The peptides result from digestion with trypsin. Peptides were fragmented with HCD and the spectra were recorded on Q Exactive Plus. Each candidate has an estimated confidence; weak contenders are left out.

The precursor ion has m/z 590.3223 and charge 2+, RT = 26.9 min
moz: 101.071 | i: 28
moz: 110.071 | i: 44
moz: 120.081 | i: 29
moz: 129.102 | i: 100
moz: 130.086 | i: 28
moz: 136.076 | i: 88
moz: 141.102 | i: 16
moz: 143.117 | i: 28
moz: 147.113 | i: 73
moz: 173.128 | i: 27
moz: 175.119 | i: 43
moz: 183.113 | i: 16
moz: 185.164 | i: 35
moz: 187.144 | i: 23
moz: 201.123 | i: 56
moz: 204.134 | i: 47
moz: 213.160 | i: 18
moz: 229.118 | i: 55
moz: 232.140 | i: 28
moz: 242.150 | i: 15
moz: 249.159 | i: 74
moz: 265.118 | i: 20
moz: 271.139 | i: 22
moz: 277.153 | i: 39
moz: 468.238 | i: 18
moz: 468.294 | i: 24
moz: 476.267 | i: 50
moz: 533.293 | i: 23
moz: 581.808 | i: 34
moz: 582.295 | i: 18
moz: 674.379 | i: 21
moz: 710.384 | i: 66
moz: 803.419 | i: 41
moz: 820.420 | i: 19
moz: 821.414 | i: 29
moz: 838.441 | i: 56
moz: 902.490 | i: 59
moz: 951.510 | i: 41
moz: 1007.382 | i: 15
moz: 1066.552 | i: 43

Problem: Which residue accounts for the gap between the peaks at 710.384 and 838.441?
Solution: The gap is 128.057, which matches glutamine (Q), residue mass 128.059.

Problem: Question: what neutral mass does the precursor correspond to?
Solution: 1178.630 Da; that is (m/z − 1.00728) times 2.

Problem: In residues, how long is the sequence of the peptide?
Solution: 9 residues in total.

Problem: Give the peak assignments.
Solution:
101.071 → Imm-Q
129.102 → y1-H2O
130.086 → y1-NH3
136.076 → Imm-Y
147.113 → y1
201.123 → a2
204.134 → y2
229.118 → b2
242.150 → internal IQ
265.118 → internal TY
476.267 → y7 2+
581.808 → precursor-NH3 2+
710.384 → y5
821.414 → y6-NH3
838.441 → y6
1066.552 → y8

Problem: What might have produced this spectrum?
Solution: LDIQK[GG]TYGK, high, 99%

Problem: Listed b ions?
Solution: b2.

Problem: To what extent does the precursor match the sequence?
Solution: Against the calculated m/z of 590.3220, the error is +0.4 ppm.

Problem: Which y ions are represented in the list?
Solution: y1, y2, y5, y6, y7 and y8.